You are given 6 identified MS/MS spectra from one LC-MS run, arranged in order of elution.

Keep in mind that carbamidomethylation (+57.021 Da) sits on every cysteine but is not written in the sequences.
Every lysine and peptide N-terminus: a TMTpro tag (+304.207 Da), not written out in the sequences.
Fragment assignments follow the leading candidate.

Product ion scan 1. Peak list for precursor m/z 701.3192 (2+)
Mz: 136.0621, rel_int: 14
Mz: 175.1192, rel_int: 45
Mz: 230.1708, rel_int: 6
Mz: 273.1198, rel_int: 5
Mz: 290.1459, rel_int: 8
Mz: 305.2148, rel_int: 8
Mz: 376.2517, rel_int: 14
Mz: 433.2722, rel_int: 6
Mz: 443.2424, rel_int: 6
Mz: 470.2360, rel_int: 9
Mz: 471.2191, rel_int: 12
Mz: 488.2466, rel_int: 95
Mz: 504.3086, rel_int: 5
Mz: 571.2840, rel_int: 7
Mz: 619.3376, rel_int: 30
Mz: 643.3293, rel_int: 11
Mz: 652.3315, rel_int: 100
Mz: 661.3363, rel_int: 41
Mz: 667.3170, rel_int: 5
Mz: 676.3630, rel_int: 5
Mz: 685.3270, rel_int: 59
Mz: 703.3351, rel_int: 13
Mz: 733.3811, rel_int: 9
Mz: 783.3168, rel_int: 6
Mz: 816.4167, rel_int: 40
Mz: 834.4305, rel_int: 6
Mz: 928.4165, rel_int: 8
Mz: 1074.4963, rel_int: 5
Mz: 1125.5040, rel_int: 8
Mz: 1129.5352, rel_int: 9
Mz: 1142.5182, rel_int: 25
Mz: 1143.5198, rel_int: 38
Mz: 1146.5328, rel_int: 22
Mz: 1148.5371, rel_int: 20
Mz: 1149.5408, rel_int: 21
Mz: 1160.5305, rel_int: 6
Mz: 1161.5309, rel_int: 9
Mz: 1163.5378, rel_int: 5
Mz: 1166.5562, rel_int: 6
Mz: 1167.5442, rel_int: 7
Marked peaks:
y1 +R: 175.1192
y2 +D: 290.1459
y4 +PT: 488.2466
b1 +A: 376.2517
b2 +G: 433.2722
b3 +A: 504.3086
b4 +D: 619.3376
b5 +G: 676.3630
b6 +G: 733.3811
y2-NH3: 273.1198
y4-H2O: 470.2360
y4-NH3: 471.2191
y5-H3PO4: 571.2840
y7-H3PO4: 685.3270
y10-H3PO4: 928.4165
b7-H3PO4: 816.4167
b10-H3PO4: 1129.5352
p-H3PO4^2: 652.3315
whole tag: 305.2148
Peptide candidates:
  AGADGGT[Phospho]PTDR [confident, 98%]
Cleavages seen: 9 of 10
Protein match: Zinc finger CCCH domain-containing protein 4 (ZC3H4, Q9UPT8)
Protein positions: 1204-1214
Species: Homo sapiens
Observed mass: 1400.624 Da
Order taken from the database: P8-T9

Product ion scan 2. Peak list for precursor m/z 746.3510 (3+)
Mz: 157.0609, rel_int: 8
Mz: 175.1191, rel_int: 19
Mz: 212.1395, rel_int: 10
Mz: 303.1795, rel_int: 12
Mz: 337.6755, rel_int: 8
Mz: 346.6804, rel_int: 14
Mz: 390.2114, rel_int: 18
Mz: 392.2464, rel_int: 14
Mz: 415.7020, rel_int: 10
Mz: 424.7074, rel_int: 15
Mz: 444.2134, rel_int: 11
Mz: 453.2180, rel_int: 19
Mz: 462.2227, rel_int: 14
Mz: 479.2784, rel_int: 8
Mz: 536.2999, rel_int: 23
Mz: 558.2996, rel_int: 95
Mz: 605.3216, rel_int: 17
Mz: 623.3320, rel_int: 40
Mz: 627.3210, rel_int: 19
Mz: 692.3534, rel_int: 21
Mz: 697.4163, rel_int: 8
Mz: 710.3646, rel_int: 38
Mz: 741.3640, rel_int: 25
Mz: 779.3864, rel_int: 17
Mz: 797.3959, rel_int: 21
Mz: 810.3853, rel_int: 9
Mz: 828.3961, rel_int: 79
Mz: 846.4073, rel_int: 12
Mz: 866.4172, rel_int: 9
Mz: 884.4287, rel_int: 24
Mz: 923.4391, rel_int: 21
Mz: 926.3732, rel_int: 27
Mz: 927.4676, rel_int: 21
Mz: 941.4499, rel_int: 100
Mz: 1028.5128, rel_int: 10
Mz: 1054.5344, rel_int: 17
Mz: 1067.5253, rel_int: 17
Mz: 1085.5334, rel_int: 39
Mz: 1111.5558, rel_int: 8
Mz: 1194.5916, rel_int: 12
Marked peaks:
y1 +R: 175.1191
y2 +Q: 303.1795
y3 +S: 390.2114
y5 +PA: 558.2996
y8 +SNS[Phospho]: 926.3732
b1 +S: 392.2464
b2 +S: 479.2784
b3 +G: 536.2999
b4 +S: 623.3320
b5 +S: 710.3646
b6 +S: 797.3959
b7 +S: 884.4287
b8 +G: 941.4499
b9 +L: 1054.5344
b10 +G: 1111.5558
y6-H3PO4: 627.3210
y7-H3PO4: 741.3640
y8-H3PO4: 828.3961
y9-H3PO4: 927.4676
y10-H3PO4: 1028.5128
y11-H3PO4: 1085.5334
b4-H2O: 605.3216
b5-H2O: 692.3534
b6-H2O: 779.3864
b7-H2O: 866.4172
b8-H2O: 923.4391
b11-H2O: 1194.5916
Peptide candidates:
  SSGSSSSGLGTVSNS[Phospho]PASQR [confident, 99%]
Cleavages seen: 15 of 19
Protein match: Histone lysine demethylase PHF8 (PHF8, Q9UPP1)
Protein positions: 790-809
Species: Homo sapiens
Observed mass: 2236.031 Da
Order taken from the database: T11-V12, S13-S15, P16-A17

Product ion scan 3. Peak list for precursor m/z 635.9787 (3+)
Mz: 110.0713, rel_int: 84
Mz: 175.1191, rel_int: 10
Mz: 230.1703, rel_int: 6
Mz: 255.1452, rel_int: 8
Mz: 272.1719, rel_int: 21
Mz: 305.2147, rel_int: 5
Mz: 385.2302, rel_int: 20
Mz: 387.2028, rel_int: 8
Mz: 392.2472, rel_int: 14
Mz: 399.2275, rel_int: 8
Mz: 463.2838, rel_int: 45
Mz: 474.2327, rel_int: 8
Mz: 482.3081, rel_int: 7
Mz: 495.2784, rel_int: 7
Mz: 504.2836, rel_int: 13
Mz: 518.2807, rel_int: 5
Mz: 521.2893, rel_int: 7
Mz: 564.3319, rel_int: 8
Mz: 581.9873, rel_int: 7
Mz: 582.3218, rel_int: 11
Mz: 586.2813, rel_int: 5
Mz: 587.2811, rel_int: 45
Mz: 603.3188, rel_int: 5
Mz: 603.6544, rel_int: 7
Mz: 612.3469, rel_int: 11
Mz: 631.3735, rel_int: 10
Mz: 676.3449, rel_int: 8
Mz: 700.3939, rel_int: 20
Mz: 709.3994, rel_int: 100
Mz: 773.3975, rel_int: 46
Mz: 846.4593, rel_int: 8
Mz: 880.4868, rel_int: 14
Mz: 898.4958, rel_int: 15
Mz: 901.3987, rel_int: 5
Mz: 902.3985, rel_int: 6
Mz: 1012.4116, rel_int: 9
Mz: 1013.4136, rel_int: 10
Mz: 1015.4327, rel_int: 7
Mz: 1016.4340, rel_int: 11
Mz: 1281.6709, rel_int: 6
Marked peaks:
y1 +R: 175.1191
y2 +P: 272.1719
y6: 676.3449
y7 +P: 773.3975
y7^2: 387.2028
b1 +S: 392.2472
b2 +A: 463.2838
b4 +PA: 631.3735
y2-NH3: 255.1452
y6-CH4SO: 612.3469
y7-CH4SO: 709.3994
y8-CH4SO: 846.4593
b5-H3PO4: 700.3939
b7-H3PO4: 898.4958
b8-H3PO4^2: 518.2807
p-H3PO4^3: 603.3188
immonium H: 110.0713
whole tag: 305.2147
p-H3PO4^3 M+1: 603.6544
Peptide candidates:
  SAPAS[Phospho]PTHPGLM[Oxidation]SPR [fairly confident, 95%]
Cleavages seen: 7 of 14
Protein match: Forkhead box protein K1 (FOXK1, P85037)
Protein positions: 416-430
Species: Homo sapiens
Observed mass: 1904.914 Da
Order taken from the database: P3-A4, S5-H8, G10-S13

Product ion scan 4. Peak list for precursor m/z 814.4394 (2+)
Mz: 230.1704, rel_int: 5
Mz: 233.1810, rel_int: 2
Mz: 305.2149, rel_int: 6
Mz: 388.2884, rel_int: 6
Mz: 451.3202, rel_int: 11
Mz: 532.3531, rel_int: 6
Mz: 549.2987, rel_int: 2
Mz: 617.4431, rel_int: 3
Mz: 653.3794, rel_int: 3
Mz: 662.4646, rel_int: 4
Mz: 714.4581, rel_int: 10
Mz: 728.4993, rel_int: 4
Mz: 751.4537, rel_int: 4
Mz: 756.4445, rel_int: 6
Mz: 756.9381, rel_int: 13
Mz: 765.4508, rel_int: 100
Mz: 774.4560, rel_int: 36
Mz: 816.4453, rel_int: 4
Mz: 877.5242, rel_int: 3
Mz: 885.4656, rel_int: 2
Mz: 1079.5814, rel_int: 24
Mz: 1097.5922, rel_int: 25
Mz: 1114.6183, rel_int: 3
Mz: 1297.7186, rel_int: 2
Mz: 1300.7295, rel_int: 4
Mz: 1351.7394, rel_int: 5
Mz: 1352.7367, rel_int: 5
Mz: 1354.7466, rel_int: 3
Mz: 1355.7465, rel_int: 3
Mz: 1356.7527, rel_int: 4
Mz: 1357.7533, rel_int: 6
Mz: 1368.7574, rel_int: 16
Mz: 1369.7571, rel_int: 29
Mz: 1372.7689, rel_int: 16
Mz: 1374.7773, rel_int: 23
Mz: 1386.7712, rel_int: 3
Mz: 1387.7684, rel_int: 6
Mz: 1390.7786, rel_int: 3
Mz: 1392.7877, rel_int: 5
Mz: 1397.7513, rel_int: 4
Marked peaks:
y1 +K: 451.3202
y3 +SD: 653.3794
y4 +Y: 816.4453
b2 +AR: 532.3531
y5-H3PO4: 885.4656
b4-H3PO4: 714.4581
b5-H3PO4: 877.5242
b7-H3PO4: 1079.5814
a3: 617.4431
p-H3PO4^2: 765.4508
whole tag: 305.2149
Peptide candidates:
  ARLS[Phospho]YSDK [confident, 99%]
Cleavages seen: 4 of 7
Protein match: Protein kinase C delta type (PRKCD, Q05655)
Protein positions: 642-649
Species: Homo sapiens
Observed mass: 1626.864 Da
Order taken from the database: A1-R2, L3-S4, S6-D7

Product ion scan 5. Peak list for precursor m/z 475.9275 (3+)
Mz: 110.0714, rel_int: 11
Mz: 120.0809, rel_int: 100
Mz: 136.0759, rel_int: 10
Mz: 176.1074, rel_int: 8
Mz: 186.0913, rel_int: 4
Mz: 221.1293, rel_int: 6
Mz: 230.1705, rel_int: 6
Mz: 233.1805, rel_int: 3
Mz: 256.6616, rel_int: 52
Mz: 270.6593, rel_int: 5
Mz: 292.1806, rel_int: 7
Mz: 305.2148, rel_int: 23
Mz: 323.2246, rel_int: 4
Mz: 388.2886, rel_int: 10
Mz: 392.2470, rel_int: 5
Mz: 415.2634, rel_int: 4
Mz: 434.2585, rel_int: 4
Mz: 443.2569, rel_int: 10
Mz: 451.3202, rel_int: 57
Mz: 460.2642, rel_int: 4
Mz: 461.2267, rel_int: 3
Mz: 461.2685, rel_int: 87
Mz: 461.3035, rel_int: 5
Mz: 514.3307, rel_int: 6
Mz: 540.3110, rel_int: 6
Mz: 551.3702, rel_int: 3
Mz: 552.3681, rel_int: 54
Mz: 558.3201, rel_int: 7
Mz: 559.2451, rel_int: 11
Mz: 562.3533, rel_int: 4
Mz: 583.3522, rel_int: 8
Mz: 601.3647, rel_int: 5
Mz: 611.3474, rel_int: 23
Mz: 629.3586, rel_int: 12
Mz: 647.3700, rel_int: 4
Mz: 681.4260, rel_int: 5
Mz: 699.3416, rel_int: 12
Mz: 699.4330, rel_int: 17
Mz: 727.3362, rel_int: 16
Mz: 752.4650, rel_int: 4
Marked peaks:
y1 +K: 451.3202
y2 +T: 552.3681
y3 +F: 699.4330
b1 +S: 392.2470
b2 +S[Phospho]: 559.2451
b4 +PA: 727.3362
y3-H2O: 681.4260
y4-H2O: 752.4650
b2-H3PO4: 461.2685
b3-H3PO4: 558.3201
b4-H3PO4: 629.3586
a4: 699.3416
immonium F: 120.0809
whole tag: 305.2148
Peptide candidates:
  SS[Phospho]PAFTK [confident, 99%]
Cleavages seen: 5 of 6
Protein match: Ubiquitin thioesterase OTU1 (YOD1, Q5VVQ6)
Protein positions: 129-135
Species: Homo sapiens
Observed mass: 1424.761 Da
Order taken from the database: P3-A4

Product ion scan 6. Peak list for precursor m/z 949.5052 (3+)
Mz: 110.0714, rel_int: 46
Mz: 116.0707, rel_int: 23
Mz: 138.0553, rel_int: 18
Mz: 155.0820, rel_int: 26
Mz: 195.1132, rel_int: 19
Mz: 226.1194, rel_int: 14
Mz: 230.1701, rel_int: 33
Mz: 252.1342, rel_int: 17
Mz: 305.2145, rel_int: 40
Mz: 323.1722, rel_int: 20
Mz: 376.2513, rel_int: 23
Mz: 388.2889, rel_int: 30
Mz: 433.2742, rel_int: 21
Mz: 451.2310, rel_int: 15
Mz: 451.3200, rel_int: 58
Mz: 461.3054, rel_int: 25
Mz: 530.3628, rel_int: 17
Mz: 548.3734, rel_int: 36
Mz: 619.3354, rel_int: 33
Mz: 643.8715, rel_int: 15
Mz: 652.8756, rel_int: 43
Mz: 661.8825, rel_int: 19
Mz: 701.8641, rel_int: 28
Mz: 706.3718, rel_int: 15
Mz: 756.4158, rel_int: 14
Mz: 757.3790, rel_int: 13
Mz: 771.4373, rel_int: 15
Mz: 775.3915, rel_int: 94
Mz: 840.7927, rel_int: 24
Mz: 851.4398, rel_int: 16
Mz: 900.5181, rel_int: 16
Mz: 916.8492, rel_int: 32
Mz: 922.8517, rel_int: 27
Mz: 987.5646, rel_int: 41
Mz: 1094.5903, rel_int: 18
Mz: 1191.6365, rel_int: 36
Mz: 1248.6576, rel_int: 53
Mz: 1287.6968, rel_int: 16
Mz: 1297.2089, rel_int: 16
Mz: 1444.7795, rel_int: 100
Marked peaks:
y1 +P: 116.0707
y7: 771.4373
y10 +PPE: 1094.5903
y11 +P: 1191.6365
y12 +G: 1248.6576
y14 +PV: 1444.7795
y16^2 +PK: 987.5646
b1 +A: 376.2513
b3 +NE: 619.3354
b4 +S: 706.3718
b7^2 +S[Phospho]PK: 701.8641
b5-H3PO4: 775.3915
b7-H3PO4^2: 652.8756
p-H3PO4^3: 916.8492
internal GP: 155.0820
internal PP: 195.1132
internal GPP: 252.1342
internal PK: 530.3628
whole tag: 305.2145
Peptide candidates:
  ANESS[Phospho]PKPVGPPPERDIASLP [confident, 98%]
Cleavages seen: 10 of 20
Protein match: Allograft inflammatory factor 1-like (AIF1L, Q9BQI0)
Protein positions: 130-150
Species: Homo sapiens
Observed mass: 2845.494 Da
Order taken from the database: N2-E3, P6-K7, P8-V9, P12-E14, R15-L20

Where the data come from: In terms of species, the sample is from Homo sapiens. Conditions of this sample: strain: HEC-50B; material: cells; time: 12 days culture; extract: phosphopeptides (Fe-NTA enrichment); mixed conditions: wild type and MAPK14 knockout, 2D monolayer and 3D spheroid; fraction: 3. Digestion: trypsin. The measurements used Orbitrap Exploris 480 as the mass spectrometer and HCD for fragmentation.